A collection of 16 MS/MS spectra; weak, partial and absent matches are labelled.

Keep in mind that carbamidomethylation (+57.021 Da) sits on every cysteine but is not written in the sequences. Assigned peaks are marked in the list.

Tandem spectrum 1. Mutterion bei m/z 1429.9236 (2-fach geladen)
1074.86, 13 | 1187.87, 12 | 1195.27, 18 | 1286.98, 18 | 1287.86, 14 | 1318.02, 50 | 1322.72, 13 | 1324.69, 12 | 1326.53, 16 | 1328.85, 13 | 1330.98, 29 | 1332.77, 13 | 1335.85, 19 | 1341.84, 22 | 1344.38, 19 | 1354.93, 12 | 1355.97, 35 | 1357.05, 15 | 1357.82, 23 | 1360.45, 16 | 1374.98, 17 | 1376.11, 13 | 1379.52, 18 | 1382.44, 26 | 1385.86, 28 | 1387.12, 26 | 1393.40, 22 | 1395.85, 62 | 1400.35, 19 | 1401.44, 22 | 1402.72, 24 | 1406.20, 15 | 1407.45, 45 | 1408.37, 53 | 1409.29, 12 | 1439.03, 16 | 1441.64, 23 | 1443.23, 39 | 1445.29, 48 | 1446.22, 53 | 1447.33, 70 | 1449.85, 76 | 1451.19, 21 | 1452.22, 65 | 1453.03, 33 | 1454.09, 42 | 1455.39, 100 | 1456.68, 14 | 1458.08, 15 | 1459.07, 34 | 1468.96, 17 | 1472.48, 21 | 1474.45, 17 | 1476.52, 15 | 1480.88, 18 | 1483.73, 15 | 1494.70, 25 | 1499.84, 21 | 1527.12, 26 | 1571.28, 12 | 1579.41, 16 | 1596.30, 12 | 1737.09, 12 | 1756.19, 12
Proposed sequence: no peptide assigned

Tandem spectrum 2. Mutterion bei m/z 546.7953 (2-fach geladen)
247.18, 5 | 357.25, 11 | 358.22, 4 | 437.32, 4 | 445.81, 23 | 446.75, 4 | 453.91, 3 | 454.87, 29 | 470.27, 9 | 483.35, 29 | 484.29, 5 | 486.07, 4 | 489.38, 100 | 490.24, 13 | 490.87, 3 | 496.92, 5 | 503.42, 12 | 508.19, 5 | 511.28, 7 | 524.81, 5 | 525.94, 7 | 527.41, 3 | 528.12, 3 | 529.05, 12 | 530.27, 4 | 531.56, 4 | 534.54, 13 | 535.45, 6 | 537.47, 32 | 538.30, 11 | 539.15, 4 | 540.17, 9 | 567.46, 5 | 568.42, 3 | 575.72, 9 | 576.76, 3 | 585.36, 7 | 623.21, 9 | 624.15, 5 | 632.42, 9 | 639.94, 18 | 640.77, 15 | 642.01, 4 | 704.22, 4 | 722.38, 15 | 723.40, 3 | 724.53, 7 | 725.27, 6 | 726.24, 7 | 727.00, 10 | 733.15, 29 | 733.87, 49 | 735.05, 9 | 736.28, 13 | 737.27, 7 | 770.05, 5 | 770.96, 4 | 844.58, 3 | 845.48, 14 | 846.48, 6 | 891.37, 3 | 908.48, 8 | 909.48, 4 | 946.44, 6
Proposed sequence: no reliable match

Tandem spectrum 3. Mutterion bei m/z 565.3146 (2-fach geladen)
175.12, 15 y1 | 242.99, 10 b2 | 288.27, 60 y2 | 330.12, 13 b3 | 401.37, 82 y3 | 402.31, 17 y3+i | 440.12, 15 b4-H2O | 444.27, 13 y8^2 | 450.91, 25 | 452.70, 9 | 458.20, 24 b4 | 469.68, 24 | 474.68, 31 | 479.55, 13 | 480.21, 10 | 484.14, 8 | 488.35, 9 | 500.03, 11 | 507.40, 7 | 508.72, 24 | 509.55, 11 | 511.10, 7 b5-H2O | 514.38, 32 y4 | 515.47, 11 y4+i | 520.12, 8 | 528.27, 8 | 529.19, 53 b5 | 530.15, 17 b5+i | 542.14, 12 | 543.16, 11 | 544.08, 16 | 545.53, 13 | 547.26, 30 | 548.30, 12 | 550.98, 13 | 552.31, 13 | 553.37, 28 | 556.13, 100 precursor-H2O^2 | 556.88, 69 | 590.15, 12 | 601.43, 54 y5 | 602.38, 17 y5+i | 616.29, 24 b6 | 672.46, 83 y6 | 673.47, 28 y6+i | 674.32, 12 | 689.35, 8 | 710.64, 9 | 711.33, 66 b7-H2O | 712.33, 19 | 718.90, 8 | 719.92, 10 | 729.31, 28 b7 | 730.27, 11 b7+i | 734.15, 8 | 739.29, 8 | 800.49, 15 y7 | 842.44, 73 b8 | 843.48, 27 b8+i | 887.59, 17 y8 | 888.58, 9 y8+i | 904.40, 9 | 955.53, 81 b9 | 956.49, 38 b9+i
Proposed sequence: (+42.01)-AESQASLLLR
How sure: 0.99
Close rivals: none
Calculated monoisotopic mass: 1128.6139 Da

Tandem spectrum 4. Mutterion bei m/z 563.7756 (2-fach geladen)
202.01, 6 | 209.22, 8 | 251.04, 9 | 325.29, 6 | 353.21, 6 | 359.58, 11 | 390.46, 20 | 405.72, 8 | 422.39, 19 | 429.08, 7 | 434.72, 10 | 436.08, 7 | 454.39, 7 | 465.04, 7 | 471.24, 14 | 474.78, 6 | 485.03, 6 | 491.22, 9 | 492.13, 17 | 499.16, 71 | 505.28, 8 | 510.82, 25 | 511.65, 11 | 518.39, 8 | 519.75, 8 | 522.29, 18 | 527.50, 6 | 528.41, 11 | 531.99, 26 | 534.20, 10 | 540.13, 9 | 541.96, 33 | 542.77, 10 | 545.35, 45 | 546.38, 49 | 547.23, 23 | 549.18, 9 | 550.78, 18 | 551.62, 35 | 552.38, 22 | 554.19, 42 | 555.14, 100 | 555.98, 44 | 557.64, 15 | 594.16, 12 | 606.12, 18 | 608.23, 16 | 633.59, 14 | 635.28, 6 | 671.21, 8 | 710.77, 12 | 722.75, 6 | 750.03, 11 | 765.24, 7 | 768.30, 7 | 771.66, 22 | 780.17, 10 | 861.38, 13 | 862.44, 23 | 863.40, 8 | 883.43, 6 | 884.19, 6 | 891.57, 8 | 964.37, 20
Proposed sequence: none found

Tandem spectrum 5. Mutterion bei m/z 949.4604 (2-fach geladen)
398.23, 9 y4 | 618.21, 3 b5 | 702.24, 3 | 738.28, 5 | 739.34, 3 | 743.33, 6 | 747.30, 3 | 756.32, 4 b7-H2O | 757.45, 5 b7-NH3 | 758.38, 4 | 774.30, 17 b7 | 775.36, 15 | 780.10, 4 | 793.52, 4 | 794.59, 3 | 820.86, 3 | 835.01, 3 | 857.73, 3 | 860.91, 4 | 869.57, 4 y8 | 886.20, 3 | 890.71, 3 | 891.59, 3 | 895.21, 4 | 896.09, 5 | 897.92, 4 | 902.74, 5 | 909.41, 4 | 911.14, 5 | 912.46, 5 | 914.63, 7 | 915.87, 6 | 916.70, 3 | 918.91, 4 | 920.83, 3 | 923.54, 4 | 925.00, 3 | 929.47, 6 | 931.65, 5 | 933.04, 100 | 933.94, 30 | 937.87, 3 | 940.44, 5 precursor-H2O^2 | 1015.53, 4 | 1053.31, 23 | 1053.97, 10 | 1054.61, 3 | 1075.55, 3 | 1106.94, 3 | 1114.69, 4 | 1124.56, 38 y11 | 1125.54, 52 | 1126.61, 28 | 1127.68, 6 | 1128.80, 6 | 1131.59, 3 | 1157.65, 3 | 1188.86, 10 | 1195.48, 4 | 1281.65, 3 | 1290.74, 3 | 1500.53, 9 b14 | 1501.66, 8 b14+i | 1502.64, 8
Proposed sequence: TSWQDGVPGTTCPIPPGK
How sure: 0.70
Close rivals: none

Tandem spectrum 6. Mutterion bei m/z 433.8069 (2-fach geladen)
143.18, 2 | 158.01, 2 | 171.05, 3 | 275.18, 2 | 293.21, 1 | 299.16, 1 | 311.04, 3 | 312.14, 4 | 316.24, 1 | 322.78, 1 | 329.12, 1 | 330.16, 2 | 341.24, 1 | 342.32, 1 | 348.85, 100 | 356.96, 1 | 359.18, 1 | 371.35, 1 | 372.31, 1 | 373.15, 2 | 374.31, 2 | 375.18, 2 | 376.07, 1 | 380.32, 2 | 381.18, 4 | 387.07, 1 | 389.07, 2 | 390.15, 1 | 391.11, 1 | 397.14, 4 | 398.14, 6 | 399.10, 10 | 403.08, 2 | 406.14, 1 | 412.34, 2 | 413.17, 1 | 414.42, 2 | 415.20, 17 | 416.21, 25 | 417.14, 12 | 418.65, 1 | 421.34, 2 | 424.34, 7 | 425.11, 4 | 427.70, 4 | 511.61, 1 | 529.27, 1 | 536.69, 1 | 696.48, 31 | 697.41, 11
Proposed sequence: unknown

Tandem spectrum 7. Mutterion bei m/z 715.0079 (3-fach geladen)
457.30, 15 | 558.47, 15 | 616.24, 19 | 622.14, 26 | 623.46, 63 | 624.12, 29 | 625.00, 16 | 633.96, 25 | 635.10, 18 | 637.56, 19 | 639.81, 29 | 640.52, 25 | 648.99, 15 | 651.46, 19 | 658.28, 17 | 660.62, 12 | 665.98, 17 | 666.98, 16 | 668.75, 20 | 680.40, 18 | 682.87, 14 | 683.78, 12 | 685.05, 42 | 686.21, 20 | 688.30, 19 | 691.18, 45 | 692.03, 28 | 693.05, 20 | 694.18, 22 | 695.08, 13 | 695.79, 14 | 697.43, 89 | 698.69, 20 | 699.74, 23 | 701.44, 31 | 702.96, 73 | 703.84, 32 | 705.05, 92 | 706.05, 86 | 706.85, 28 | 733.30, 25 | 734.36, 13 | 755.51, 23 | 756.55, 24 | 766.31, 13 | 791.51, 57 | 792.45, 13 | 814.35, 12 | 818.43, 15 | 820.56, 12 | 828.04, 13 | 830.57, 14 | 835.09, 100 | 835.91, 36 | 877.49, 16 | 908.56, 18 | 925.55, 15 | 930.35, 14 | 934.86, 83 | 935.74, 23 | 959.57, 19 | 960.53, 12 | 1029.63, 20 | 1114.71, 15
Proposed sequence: unassigned

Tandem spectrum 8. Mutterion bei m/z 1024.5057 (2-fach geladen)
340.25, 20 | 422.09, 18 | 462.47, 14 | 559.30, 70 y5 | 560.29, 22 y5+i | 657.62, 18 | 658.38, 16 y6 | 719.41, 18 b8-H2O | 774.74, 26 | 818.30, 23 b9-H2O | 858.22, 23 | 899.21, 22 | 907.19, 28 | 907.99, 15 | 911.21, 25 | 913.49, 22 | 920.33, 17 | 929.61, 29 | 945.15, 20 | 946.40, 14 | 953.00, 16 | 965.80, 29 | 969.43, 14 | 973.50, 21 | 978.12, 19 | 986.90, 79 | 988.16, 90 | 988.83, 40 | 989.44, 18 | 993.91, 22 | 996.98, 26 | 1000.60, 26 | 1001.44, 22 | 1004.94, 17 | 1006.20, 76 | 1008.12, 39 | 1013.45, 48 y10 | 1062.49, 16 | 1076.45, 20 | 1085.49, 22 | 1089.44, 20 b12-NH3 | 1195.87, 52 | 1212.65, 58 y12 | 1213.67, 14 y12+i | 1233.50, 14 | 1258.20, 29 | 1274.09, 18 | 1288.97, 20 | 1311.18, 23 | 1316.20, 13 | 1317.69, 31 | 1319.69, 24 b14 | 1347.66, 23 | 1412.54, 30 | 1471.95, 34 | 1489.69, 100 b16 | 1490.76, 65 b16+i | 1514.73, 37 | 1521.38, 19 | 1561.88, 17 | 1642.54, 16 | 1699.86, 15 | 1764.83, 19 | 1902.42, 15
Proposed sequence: SGGADFTTVQAAVNAVPSNNK
How sure: 0.90
Close rivals: none
Calculated monoisotopic mass: 2046.9970 Da

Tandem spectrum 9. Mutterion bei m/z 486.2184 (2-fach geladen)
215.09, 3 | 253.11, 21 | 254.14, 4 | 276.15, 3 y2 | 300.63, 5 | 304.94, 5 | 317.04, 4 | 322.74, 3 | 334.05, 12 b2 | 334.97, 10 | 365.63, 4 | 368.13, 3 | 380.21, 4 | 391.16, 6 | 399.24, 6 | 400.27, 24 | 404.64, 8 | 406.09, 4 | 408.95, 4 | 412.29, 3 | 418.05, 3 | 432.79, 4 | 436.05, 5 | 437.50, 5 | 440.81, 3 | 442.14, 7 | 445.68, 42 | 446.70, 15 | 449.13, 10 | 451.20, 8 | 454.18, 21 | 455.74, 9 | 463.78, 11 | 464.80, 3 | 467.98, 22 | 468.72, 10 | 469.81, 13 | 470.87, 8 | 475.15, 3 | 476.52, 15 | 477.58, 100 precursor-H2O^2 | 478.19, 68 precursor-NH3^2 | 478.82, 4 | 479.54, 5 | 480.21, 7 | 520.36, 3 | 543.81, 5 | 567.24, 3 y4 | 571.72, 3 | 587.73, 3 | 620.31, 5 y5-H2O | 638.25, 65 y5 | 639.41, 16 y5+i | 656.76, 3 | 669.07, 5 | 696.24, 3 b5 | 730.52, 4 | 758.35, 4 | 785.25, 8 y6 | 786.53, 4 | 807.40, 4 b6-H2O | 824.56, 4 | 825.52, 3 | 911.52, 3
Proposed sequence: WM(+15.99)AYQEK
How sure: 0.90
Close rivals: none
Calculated monoisotopic mass: 970.4219 Da

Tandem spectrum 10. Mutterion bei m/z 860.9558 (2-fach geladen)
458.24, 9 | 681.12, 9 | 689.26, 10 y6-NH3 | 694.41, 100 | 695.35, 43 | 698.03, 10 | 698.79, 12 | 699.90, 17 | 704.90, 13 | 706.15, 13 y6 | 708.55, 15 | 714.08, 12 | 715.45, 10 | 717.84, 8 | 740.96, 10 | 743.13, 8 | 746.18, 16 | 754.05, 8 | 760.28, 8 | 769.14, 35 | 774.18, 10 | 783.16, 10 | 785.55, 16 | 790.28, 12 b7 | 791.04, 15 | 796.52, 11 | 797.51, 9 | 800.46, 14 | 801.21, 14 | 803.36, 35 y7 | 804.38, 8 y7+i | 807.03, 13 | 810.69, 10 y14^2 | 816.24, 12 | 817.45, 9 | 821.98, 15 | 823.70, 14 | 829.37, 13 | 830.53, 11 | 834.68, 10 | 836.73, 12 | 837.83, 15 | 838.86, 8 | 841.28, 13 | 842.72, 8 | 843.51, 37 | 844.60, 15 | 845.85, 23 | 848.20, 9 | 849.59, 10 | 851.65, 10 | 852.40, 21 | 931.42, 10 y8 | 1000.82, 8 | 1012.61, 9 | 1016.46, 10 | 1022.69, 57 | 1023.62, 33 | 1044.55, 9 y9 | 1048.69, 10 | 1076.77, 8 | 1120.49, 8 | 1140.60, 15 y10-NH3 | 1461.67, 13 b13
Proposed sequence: TYADLLLKPTDDDLK
How sure: 0.55
Close rivals: none

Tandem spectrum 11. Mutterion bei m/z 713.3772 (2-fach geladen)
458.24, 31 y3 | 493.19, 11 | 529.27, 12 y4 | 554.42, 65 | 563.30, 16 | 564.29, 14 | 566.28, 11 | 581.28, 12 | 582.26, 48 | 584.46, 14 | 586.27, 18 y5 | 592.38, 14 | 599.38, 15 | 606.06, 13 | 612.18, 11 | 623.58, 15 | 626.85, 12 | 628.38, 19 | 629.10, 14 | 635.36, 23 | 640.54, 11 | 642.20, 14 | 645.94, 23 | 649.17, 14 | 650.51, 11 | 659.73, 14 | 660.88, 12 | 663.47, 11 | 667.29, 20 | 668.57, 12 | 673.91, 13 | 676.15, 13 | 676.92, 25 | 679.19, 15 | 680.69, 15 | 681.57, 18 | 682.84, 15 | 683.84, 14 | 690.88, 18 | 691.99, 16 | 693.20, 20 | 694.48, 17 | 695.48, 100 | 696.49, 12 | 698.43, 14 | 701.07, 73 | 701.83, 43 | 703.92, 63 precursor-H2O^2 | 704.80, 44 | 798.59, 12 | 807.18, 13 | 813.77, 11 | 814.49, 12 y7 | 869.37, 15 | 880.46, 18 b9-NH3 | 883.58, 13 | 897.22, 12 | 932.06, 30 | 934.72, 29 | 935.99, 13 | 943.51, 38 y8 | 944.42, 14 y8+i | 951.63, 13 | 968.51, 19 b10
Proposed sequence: VGVNIELDGAPWR
How sure: 0.95
Close rivals: none
Calculated monoisotopic mass: 1424.7412 Da

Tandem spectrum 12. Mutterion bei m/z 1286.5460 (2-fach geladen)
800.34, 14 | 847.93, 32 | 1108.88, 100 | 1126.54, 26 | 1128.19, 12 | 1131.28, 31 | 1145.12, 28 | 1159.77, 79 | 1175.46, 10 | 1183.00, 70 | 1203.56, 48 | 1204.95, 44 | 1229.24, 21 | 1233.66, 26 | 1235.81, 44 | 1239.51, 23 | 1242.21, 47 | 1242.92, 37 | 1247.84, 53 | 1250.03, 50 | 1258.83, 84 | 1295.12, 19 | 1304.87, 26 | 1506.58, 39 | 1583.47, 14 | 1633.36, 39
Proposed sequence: unknown

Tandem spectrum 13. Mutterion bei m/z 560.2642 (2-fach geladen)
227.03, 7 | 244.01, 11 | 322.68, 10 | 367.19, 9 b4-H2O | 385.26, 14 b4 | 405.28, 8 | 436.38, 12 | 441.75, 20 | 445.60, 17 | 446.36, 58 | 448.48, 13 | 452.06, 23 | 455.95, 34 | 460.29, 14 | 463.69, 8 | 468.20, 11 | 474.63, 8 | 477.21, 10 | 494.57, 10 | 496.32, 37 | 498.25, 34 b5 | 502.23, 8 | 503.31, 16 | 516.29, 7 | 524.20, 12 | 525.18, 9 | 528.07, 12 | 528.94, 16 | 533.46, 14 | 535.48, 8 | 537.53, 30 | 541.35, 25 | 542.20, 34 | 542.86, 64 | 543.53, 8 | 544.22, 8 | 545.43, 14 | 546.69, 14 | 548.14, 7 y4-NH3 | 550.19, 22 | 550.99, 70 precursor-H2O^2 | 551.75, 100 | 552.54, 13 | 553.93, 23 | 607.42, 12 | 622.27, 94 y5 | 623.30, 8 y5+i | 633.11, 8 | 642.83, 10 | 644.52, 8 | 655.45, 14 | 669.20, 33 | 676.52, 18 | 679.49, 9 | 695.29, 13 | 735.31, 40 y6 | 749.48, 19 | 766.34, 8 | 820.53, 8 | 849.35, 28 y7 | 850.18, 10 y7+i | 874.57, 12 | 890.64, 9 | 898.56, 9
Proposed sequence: GNVNIGENM(+15.99)R
How sure: 0.75
Close rivals: none

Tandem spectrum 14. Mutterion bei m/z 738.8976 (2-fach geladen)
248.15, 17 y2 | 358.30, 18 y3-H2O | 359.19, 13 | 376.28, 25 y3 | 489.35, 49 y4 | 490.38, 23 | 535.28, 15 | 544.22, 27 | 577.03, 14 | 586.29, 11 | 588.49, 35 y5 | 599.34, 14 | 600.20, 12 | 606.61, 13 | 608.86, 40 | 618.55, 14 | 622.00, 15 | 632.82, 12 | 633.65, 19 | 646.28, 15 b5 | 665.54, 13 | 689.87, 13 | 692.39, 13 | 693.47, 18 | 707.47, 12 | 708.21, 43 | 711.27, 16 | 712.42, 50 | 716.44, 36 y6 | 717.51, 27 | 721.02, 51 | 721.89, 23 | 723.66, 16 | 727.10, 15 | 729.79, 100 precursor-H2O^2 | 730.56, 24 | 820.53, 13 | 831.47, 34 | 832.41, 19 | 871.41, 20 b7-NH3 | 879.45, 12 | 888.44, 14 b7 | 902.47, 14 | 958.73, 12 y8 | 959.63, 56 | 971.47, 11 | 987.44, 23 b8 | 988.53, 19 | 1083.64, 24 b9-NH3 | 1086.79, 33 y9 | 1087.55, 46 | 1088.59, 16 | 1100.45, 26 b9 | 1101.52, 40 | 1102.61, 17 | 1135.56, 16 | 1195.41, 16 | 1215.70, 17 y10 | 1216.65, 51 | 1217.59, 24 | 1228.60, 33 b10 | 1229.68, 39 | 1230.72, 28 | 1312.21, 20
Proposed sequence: FLEQQNQVLQTK at M+1
How sure: 0.90
Close rivals: none
Calculated monoisotopic mass: 1474.7780 Da

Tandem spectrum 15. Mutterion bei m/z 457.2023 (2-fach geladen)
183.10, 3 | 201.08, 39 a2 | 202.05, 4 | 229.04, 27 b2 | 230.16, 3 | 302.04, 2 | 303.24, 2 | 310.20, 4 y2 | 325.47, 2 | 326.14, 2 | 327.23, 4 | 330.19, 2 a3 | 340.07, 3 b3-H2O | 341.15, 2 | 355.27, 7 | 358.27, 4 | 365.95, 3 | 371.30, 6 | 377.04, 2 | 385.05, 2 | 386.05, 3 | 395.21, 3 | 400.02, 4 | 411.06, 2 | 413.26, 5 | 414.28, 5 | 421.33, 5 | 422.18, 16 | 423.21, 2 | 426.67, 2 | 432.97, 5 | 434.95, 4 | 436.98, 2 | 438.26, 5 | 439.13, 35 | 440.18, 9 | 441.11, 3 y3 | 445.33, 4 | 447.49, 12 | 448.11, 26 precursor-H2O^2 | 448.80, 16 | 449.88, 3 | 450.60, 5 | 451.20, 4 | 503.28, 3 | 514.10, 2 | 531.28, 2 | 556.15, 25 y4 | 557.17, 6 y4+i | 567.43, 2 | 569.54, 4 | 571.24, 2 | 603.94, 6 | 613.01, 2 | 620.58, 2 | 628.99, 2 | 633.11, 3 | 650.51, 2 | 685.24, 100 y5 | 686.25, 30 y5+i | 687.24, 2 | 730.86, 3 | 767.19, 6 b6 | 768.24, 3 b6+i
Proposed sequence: DLEDMYK
How sure: 0.90
Close rivals: none
Calculated monoisotopic mass: 912.3899 Da

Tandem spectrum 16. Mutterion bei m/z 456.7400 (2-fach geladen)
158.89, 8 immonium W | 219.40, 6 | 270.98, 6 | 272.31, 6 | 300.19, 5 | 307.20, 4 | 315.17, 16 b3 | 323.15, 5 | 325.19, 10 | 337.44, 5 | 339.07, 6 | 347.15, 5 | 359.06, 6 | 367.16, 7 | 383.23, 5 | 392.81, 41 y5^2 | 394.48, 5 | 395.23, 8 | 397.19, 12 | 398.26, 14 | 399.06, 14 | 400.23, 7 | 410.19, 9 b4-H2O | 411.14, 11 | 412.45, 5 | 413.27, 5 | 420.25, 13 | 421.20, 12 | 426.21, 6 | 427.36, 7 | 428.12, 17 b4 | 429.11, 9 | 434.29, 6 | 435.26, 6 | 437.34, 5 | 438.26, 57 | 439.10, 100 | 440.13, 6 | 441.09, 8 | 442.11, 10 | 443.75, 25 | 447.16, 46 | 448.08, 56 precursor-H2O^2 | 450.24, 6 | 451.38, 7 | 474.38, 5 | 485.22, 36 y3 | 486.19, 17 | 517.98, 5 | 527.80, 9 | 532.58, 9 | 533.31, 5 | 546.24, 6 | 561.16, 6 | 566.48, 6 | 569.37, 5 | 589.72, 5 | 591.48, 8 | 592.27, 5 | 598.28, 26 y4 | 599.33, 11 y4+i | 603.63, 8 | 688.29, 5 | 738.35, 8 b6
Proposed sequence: AGWIYFR
How sure: 0.95
Close rivals: none
Calculated monoisotopic mass: 911.4654 Da

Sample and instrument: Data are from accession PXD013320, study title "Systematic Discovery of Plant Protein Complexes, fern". Organism of origin: Ceratopteris richardii. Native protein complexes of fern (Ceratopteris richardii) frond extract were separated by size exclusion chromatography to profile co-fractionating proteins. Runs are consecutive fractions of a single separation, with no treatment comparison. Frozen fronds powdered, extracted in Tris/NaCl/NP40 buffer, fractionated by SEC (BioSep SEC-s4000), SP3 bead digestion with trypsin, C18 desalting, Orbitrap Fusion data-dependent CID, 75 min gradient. Digestion protease: trypsin. MS/MS acquired on Orbitrap Fusion. Fragments were measured at unit resolution, so match them within 0.5 m/z.